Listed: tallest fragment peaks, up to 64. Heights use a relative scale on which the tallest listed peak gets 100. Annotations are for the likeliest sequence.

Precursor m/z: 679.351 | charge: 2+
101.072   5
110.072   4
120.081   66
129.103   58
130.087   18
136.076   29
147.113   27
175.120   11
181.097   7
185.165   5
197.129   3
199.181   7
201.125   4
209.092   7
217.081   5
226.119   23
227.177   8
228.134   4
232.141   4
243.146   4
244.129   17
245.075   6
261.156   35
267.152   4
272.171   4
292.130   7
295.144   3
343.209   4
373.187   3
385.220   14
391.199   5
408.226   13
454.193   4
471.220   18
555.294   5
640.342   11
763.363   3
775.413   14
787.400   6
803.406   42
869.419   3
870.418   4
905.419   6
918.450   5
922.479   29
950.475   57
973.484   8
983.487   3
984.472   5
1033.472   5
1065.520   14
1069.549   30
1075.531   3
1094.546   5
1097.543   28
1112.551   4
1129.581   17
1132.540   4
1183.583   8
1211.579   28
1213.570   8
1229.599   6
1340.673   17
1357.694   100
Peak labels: 147.11 y1 | 261.16 y2 | 408.23 y3 | 555.29 y4 | 973.48 y8 | 1129.58 y9 | 385.22 b3 | 640.34 b6 | 803.41 b7 | 950.48 b8 | 1097.54 b9 | 1211.58 b10 | 129.10 y1-H2O | 130.09 y1-NH3 | 243.15 y2-H2O | 244.13 y2-NH3 | 391.20 y3-NH3 | 1112.55 y9-NH3 | 201.13 a2 | 775.41 a7 | 922.48 a8 | 1069.55 a9 | 1357.69 parent | 267.15 internal-FF-CO | 295.14 internal-FF | 120.08 immonium F | 136.08 immonium Y
Top candidate: LDRPSAYFFNK [confident]
Theoretical neutral mass: 1356.6826 Da | Intensity explained: 73% | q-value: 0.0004 | Species: Sordaria macrospora

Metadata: Sample from Sordaria macrospora. The study establishes TurboID-based proximity labeling (BioID) in the filamentous fungus Sordaria macrospora, using the STRIPAK complex interactor SCI1 as bait. Four biological replicates of a deletion strain complemented with SCI1-TurboID and four of a control strain expressing free TurboID were biotin-boosted, and biotinylated proteins were affinity-enriched and quantified label-free. Experimental condition: material: mycelium; medium: Sordaria Westergaard's medium with 50 nM biotin and 40 mg/L arginine; time: 4 days growth; treatment: biotin boost 10 µM, 30 min; extract: biotin affinity purification (Strep-Tactin). enzyme=trypsin. Instrument: Q Exactive HF. Note that fragments of known charge are reported as if singly charged.